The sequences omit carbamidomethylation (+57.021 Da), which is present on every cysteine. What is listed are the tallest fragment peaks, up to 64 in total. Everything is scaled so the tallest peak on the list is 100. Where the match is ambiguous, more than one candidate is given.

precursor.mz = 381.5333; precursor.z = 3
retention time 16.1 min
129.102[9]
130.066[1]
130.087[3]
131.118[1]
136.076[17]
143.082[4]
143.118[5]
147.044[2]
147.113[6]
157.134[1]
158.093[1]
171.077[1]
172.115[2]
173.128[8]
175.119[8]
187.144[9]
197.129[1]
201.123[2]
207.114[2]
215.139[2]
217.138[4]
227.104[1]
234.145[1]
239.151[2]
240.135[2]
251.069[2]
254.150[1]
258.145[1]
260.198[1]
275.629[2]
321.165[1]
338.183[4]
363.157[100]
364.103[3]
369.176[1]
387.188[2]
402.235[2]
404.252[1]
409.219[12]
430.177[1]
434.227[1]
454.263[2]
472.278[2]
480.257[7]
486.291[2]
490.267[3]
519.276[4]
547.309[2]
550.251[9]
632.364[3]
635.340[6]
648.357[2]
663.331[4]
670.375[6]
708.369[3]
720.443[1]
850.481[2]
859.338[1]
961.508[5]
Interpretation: ITDYGLASFR (98%)
Modifications: none
Elemental formula: C52H79N13O16
Bonds covered: 5 of 9
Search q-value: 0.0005
Protein match: Atrial natriuretic peptide receptor 2 (NPR2, P20594)
Protein's organism: Homo sapiens
Order not shown by the fragments: I1-T2, D3-G5, S8-F9
Annotation:
  175.119 y1
  409.219 y3
  480.257 y4
  215.139 b2
  550.251 b5
  663.331 b6
  158.093 y1-NH3
  197.129 b2-H2O
  187.144 a2
  635.340 a6
  136.076 imm(Y)

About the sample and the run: The sample was taken from Homo sapiens. Experimental condition: material: laser-microdissected glomeruli (FFPE kidney biopsy). Protein cleavage by trypsin.